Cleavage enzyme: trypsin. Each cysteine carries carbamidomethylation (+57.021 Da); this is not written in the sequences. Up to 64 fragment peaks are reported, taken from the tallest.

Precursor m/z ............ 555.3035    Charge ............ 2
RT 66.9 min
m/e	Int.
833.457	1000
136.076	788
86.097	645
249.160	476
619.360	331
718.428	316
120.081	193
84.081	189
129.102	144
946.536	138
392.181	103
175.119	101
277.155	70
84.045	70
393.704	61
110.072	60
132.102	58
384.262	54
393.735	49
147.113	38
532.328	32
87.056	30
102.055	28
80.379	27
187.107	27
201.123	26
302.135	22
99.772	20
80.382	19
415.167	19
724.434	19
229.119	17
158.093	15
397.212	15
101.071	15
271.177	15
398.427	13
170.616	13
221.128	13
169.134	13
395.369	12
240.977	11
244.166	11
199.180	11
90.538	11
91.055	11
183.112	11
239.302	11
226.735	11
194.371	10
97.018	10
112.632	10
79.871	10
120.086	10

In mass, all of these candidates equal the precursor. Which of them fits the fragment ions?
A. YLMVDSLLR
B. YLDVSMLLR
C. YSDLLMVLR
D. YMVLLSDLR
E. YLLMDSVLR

B.

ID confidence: firm, 99%
Matched peaks: 86.10 -> immonium L/I; 136.08 -> immonium Y; 158.09 -> y1-NH3; 175.12 -> y1; 187.11 -> int. VS; 201.12 -> int. LD-CO; 229.12 -> int. LD; 249.16 -> a2; 271.18 -> y2-NH3; 277.16 -> b2; 302.14 -> int. DVS; 384.26 -> y3-NH3; 392.18 -> b3; 532.33 -> y4; 619.36 -> y5; 718.43 -> y6; 833.46 -> y7; 946.54 -> y8